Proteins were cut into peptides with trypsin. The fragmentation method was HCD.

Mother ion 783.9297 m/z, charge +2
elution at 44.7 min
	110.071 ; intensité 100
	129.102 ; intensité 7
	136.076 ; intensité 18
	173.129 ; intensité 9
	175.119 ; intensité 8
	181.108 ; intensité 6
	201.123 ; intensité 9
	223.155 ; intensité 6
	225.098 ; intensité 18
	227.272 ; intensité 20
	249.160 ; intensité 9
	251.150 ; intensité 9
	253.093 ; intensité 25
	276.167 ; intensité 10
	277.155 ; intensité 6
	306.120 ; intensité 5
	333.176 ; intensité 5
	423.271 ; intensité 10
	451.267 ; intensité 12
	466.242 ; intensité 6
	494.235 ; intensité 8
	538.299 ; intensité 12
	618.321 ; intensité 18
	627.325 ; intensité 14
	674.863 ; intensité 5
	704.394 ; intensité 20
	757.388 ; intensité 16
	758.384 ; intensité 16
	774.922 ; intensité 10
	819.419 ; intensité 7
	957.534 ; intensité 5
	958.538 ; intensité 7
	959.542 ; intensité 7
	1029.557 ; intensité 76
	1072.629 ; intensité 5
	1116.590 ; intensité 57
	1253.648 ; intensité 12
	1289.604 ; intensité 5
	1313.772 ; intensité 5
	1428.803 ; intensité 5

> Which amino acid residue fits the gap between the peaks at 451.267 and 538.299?
The gap comes to 87.032. The residue that fits is serine (S), residue mass 87.032.

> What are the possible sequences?
SLLHSPIDLSVETR
Certainty: 99%

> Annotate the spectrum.
175.119 y1
276.167 y2
704.394 y6
819.419 y7
1029.557 y9
1116.590 y10
1253.648 y11
627.325 y11^2+
201.123 b2
451.267 b4
538.299 b5
618.321 y11-18^2+
674.863 y12-18^2+
958.538 b9-18
173.129 a2
423.271 a4
774.922 precursor-18^2+
223.155 internal-LH-28
225.098 internal-HS
251.150 internal-LH
110.071 H immonium
959.542 b9-18 isotope

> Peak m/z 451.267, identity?
Peak m/z 451.267 -> b4: the first 4 residues (SLLH), charge 1+.

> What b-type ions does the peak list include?
b2, b4 and b5.

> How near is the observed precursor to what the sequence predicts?
Calculated m/z 783.9279 implies an error of +2.2 ppm.